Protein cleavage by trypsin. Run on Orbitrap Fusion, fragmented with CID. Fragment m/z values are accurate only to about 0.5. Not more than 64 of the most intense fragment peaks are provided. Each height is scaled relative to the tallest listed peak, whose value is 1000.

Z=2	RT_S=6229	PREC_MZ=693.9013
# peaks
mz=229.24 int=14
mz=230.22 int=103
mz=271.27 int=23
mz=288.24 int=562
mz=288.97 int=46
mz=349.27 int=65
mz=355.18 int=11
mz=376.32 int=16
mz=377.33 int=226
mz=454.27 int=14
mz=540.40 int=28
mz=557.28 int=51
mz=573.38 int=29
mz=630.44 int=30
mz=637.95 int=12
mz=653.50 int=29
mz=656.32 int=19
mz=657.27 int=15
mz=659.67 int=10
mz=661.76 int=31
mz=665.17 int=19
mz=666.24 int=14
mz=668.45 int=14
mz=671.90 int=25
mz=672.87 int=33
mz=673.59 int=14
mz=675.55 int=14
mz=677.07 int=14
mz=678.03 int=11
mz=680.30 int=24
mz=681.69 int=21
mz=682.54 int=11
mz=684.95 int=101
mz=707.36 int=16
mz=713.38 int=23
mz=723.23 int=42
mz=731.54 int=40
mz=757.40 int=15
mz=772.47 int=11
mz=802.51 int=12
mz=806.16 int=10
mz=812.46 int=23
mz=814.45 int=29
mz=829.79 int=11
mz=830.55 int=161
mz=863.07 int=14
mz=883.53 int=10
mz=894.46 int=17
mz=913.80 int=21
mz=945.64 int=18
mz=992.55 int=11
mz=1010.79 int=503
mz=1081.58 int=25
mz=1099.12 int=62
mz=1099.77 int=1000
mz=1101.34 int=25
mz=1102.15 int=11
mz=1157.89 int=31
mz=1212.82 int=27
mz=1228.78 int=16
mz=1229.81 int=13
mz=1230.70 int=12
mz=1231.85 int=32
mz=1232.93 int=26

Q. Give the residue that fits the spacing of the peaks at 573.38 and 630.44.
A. Observed difference: 57.06. Matching residue: glycine (G). Residue mass: 57.02.

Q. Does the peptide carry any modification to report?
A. Yes. What should be reported: a TMT 6/10/11-plex tag on the N-terminus.

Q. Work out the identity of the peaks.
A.
- 1099.77: b9+
- 288.24: y2+
- 1010.79: y10+
- 377.33: b1+
- 830.55: b6+
- 684.95: parent-H2O++
- 349.27: a1+
- 557.28: y5+
- 731.54: b5+
- 630.44: b4+
- 814.45: y8+
- 573.38: b3+
- 540.40: y5-NH3+
- 1212.82: b10+
- 1081.58: b9-H2O+
- 812.46: b6-H2O+
- 713.38: b5-H2O+
- 271.27: y2-NH3+

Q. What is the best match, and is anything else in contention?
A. (tmt)-FPVGTVPGDIR
P(correct): 99%

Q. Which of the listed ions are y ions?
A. y2, y5, y8 and y10.